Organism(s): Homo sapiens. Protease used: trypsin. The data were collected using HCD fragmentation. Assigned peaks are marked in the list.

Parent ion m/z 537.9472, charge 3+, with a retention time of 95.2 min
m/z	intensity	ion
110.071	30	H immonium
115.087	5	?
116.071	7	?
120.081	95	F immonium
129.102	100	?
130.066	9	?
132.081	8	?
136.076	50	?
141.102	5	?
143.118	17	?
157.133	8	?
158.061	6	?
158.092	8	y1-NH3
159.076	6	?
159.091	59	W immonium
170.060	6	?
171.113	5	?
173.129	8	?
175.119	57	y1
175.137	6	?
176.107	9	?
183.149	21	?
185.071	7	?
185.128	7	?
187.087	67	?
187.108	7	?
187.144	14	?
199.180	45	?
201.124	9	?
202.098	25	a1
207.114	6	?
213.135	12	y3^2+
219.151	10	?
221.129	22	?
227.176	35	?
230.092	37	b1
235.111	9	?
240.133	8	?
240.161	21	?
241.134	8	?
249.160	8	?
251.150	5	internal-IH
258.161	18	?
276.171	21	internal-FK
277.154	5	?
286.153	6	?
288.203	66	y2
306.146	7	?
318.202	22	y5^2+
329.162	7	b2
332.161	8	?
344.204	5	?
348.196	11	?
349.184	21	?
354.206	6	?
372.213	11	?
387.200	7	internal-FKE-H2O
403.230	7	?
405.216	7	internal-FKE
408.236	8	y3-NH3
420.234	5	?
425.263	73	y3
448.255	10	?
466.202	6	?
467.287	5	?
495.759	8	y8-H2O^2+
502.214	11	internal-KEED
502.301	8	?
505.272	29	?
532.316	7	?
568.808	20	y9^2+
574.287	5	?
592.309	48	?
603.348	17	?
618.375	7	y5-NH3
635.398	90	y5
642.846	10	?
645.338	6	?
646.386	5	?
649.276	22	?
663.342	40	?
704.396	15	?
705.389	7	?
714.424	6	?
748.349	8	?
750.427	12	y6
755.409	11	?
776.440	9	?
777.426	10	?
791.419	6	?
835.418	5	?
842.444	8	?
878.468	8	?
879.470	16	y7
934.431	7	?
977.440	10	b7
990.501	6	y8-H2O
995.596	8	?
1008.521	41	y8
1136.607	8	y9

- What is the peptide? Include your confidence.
  #1 (+43.01)-WVFKEEDPIHLR: 0.90

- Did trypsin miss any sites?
  Number missed: 1, directly after K4.

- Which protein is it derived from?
  Low affinity immunoglobulin gamma Fc region receptor III-B (FCGR3B, O75015), residues 116 to 127 (shared; other genes: 1).

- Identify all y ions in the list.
  y1, y2, y3, y5, y6, y7, y8 and y9.

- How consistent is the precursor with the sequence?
  The error is -0.5 ppm, given a calculated m/z of 537.9475.